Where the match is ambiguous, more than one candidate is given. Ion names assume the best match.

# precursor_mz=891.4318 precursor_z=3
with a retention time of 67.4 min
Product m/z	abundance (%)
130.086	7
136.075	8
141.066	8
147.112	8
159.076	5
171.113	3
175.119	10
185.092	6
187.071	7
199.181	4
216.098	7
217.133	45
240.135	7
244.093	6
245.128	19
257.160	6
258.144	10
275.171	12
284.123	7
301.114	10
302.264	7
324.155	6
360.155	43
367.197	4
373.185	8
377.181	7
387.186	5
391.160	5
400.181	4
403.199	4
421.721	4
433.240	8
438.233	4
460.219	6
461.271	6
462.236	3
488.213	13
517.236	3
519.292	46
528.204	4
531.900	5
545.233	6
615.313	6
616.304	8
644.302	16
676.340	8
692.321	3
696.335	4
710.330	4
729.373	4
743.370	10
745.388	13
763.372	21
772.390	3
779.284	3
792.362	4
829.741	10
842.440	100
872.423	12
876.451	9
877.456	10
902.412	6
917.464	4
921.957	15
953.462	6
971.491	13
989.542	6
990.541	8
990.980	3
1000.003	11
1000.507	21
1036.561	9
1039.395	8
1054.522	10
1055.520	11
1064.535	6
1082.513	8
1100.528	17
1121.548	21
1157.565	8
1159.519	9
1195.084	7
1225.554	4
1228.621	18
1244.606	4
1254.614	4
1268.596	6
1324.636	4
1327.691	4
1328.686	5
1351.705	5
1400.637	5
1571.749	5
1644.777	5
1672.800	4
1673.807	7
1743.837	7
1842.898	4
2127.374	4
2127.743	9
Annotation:
  147.11 y1
  275.17 y2
  519.29 y4
  745.39 y6
  842.44 y7
  421.72 y7^2
  971.49 y8
  1100.53 y9
  1228.62 y10
  1327.69 y11
  1571.75 y13
  1672.80 y14
  1743.84 y15
  872.42 y15^2
  1842.90 y16
  921.96 y16^2
  1000.00 y18^2
  1121.55 y20^2
  1195.08 y21^2
  187.07 b2
  284.12 b3
  130.09 y1-17
  257.16 y2-18
  258.14 y2-17
  953.46 y8-18
  1082.51 y9-18
  1055.52 y19-17^2
  528.20 b5-18
  159.08 a2
  171.11 int. VA
  216.10 int. DQ-28
  217.13 int. PF-28
  244.09 int. DQ
  245.13 int. PF
  301.11 int. DQG
  324.16 int. EPP
  360.16 int. DPF
  373.19 int. PFQ
  387.19 int. KEE
  391.16 int. FDQ
  400.18 int. DQGV
  488.21 int. PFDQ
  545.23 int. PFDQG
  644.30 int. PFDQGV
  696.34 int. PPEPFQ
  1000.51 y18^2 iso1
  1328.69 y11 iso1
  1673.81 y14 iso1
First choice: ADPFDQGVVATDEVKEEPPEPFQK
Reliability: firm
PTMs: none
Molecular formula: C119H178N28O42
Mass error: +3.1 ppm
Explained intensity: 65%
Bond coverage: 17 of 23
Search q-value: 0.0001
Neutral mass: 2671.274 Da
Residues the ladder does not order: A1-D2, D5-Q6, G7-V8, D12-E13, P19-E20, P21-F22

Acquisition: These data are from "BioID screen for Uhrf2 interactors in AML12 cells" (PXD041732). The sample derives from Mus musculus. Sample details: strain: AML12; material: hepatocyte cell line cells; genotype: doxycycline-inducible Uhrf2-BioID; treatment: doxycycline + MG-132; dose: doxycycline 10 ug/ml, MG-132 5 uM; medium: DMEM, 10% FBS, 1% penicillin/streptomycin, 50 uM biotin; extract: streptavidin pull-down of biotinylated proteins. Digestion: trypsin. Which instrument? Q Exactive HF.